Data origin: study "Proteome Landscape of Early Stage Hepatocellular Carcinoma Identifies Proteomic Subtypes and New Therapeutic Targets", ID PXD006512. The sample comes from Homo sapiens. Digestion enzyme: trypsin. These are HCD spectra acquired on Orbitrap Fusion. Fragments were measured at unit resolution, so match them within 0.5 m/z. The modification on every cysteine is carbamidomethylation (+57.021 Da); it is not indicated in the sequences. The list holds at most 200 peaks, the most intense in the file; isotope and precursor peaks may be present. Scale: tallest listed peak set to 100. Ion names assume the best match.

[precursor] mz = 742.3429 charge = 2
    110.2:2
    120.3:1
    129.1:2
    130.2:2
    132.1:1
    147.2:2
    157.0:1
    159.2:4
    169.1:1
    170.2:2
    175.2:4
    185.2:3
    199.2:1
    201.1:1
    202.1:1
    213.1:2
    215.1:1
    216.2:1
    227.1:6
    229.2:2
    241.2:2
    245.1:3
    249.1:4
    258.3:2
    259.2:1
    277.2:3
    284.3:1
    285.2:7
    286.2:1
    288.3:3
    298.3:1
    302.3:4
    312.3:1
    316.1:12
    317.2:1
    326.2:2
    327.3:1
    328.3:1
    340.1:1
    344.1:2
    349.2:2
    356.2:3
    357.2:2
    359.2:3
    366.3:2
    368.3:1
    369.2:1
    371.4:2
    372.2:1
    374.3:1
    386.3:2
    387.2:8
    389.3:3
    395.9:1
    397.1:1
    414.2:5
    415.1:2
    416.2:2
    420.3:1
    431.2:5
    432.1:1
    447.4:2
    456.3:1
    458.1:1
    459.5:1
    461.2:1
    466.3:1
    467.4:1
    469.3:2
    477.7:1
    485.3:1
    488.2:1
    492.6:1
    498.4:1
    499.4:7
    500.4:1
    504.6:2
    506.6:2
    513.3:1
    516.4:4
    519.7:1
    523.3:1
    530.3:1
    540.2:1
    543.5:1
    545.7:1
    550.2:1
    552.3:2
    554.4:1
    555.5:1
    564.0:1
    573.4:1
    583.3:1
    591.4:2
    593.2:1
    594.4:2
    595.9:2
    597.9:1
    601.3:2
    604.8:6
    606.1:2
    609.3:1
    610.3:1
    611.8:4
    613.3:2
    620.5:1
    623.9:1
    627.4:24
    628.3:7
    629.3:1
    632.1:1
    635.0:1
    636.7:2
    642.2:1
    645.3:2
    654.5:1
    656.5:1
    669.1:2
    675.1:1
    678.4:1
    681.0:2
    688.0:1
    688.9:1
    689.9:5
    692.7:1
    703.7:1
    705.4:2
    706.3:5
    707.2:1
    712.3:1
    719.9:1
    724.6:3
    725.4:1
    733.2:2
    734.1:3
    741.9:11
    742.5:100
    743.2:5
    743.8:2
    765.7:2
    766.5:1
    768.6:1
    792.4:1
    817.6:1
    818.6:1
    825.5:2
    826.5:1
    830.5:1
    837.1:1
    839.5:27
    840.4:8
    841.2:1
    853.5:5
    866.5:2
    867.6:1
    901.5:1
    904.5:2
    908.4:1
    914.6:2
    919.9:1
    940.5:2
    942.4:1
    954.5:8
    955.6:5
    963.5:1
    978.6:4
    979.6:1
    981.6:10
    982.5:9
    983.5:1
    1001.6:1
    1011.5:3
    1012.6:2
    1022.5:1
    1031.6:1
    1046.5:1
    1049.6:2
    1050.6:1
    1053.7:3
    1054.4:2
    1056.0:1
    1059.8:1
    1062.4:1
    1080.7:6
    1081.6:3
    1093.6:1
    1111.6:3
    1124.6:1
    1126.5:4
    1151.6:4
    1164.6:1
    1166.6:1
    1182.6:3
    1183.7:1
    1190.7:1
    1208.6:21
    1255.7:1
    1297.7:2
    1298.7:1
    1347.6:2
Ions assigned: 839.5 y7, 627.4 y5, 840.4 y7 M+1, 628.3 y5 M+1, 431.2 b3, 302.3 b2, 175.2 y1, 1182.6 y10, 1053.7 y9, 288.3 y2, 1297.7 y11, 645.3 b5, 432.1 b3 M+1, 1298.7 y11 M+1, 1183.7 y10 M+1
Peptide: WDEVDPDPNQLR
Match probability: 0.99
Monoisotopic mass: 1482.6739 Da; Intensity explained: 16%; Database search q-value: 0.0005; From protein: Homogentisate 1,2-dioxygenase (HGD, Q93099); Position in protein: 85-96; Neutral mass: 1482.671 Da; Cleavage: one end was not made by the enzyme